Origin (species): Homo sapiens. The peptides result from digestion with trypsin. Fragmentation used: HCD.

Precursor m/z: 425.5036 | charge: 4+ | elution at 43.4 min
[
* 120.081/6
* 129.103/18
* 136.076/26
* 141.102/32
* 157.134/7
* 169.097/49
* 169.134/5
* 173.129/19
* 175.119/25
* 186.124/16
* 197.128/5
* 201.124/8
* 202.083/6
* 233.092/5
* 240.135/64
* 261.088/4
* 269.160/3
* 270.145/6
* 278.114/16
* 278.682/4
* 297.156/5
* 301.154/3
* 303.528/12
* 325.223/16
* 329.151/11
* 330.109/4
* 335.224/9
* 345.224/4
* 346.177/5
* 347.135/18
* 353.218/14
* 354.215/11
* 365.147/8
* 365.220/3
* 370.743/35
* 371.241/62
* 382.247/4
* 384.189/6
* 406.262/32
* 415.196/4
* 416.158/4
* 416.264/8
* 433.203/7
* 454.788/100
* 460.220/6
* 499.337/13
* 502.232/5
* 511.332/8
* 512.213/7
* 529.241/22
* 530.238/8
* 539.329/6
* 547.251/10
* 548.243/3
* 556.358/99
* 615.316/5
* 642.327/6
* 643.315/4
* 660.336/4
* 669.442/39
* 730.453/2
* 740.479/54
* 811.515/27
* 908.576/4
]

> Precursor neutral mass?
1697.985 Da, where the mass equals 4 times (m/z − 1.00728).

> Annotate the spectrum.
| m/z | ion |
|---|---|
| 175.119 | y1 +R |
| 371.241 | y3 +PV |
| 186.124 | y3 2+ |
| 499.337 | y4 +K |
| 556.358 | y5 +G |
| 278.682 | y5 2+ |
| 669.442 | y6 +L |
| 335.224 | y6 2+ |
| 740.479 | y7 +A |
| 370.743 | y7 2+ |
| 811.515 | y8 +A |
| 406.262 | y8 2+ |
| 908.576 | y9 +P |
| 454.788 | y9 2+ |
| 303.528 | y9 3+ |
| 511.332 | y10 2+ +L |
| 278.114 | b2 +YN |
| 365.147 | b3 +S |
| 354.215 | y3-NH3 |
| 539.329 | y5-NH3 |
| 261.088 | b2-NH3 |
| 347.135 | b3-H2O |
| 460.220 | b4-H2O |
| 547.251 | b5-H2O |
| 660.336 | b6-H2O |
| 141.102 | int(PA-CO) |
| 169.097 | int(PA) |
| 169.134 | int(PV-CO) |
| 173.129 | int(SL-CO) |
| 197.128 | int(PV) |
| 201.124 | int(SL) |
| 202.083 | int(NS) |
| 240.135 | int(PAA) |
| 325.223 | int(KPV) |
| 353.218 | int(LPAA) |
| 382.247 | int(GKPV) |
| 136.076 | Imm-Y |

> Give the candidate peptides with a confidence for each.
YNSLSILPAALGKPVR - secure, 99%